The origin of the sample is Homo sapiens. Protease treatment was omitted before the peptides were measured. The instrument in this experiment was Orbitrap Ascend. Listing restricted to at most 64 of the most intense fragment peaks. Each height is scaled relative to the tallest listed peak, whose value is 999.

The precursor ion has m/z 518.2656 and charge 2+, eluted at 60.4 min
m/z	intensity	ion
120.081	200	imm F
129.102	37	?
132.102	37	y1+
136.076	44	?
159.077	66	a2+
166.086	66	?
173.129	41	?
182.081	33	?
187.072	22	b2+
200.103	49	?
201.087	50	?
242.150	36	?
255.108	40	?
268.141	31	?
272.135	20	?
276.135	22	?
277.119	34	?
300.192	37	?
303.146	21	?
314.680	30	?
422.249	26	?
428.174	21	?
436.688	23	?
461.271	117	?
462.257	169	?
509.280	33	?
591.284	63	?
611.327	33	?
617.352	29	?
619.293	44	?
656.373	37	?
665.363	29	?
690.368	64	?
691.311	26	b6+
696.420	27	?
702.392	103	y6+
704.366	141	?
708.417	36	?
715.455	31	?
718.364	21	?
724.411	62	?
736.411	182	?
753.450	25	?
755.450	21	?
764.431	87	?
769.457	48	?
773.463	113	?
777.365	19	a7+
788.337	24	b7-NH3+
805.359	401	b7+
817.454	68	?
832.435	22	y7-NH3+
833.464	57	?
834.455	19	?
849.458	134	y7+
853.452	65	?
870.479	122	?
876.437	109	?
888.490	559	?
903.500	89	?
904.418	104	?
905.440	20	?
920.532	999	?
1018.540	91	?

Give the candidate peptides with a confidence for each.
DAFSRNNVL, probability 99%